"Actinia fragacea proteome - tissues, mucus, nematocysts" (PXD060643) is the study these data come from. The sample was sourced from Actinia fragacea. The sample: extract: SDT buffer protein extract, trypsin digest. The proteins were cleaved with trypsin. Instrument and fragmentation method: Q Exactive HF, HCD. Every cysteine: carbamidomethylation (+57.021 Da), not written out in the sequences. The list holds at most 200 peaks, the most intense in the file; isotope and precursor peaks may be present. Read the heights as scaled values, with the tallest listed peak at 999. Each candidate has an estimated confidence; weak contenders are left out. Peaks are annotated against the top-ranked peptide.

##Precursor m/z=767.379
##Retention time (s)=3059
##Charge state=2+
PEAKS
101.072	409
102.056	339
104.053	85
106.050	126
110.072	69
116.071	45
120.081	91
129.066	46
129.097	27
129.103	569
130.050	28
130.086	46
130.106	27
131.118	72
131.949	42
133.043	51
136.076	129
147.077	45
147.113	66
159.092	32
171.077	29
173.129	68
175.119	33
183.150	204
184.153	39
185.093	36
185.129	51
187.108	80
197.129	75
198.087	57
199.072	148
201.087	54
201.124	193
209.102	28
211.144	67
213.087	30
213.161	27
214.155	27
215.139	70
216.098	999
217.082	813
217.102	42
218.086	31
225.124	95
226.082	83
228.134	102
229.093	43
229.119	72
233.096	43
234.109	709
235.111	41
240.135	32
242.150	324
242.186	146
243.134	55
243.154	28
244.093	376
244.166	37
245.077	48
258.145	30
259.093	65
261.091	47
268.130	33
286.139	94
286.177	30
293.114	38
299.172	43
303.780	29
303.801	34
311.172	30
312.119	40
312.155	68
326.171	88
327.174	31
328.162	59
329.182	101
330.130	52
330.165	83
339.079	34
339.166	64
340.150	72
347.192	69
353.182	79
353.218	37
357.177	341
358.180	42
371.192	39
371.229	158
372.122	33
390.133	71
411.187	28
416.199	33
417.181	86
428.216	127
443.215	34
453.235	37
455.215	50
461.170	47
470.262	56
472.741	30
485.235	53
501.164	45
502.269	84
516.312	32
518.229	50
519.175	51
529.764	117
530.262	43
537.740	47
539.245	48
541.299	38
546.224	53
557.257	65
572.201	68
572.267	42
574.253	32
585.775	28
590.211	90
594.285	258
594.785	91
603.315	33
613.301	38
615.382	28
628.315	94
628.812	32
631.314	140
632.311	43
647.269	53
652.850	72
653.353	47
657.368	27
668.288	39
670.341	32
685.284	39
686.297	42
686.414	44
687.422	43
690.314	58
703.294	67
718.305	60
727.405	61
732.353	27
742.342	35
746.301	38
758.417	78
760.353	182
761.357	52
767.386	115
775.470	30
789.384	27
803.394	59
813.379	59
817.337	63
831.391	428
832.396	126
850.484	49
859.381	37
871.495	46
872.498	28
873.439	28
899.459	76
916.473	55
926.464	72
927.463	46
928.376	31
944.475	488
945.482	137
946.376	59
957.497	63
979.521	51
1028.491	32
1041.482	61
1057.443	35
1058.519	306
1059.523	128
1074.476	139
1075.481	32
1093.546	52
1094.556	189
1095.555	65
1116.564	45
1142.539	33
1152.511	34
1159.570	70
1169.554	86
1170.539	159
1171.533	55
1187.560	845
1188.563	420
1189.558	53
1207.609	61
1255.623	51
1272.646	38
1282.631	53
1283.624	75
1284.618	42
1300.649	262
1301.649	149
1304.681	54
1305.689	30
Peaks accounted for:
Imm-Q: 101.07
Imm-E: 102.06
Imm-M: 104.05
y1: 106.05
int(AL): 185.13
int(EA): 201.09
int(LQ-28): 214.16
int(EL-28): 215.14
y2-18: 216.10
y2-17: 217.08
y2-18 13C: 217.10
y2-17 13C: 218.09
int(EL-18): 225.12
int(NE-18): 226.08
int(LN): 228.13
int(EM-28): 233.10
y2: 234.11
y2 13C: 235.11
int(KE-18): 240.14
int(LQ): 242.15
b2: 242.19
int(EL): 243.13
int(LQ) 13C: 243.15
int(NE): 244.09
int(KE): 258.15
int(EE): 259.09
int(EM): 261.09
int(ALN): 299.17
int(EEA-18): 312.12
y3-18: 329.18
int(EEA): 330.13
y3-17: 330.17
int(LNE-18): 339.17
y3: 347.19
int(ELQ-18): 353.18
b3-18: 353.22
int(LNE): 357.18
int(LNE) 13C: 358.18
int(ELQ): 371.19
b3: 371.23
int(EME-18): 372.12
int(EME): 390.13
b7^2+: 416.20
int(EALN): 428.22
int(EEAL): 443.22
int(MEEA): 461.17
int(LNEL): 470.26
b8^2+: 472.74
int(NELQ): 485.24
b4: 502.27
int(KEME): 518.23
int(EMEE): 519.18
b9^2+: 529.76
b9^2+ 13C: 530.26
y5-18: 572.27
b10-17^2+: 585.78
b10^2+: 594.29
b10^2+ 13C: 594.79
a5: 603.32
b5-18: 613.30
b5: 631.31
b5 13C: 632.31
b6-18: 742.34
b6: 760.35
b6 13C: 761.36
a7: 803.39
b7-18: 813.38
b7: 831.39
b7 13C: 832.40
b8-18: 926.46
b8-18 13C: 927.46
b8: 944.48
b8 13C: 945.48
b9: 1058.52
b9 13C: 1059.52
a10: 1159.57
b10-18: 1169.55
b10-17: 1170.54
b10-17 13C: 1171.53
b10: 1187.56
b10 13C: 1188.56
b10 13C2: 1189.56
a11: 1272.65
b11-18: 1282.63
b11-17: 1283.62
b11-17 13C: 1284.62
b11: 1300.65
b11 13C: 1301.65
Proposed sequence: IKEMEEALNELQS [near certain, 98%]
Calculated monoisotopic mass: 1532.7392 Da
Backbone bonds with an ion: 11 of 12
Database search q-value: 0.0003
Protein: Major antigen-like (LOC116302485, A0A6P8ILG1)
Precursor neutral mass: 1532.743 Da
Specificity: one end was not made by the enzyme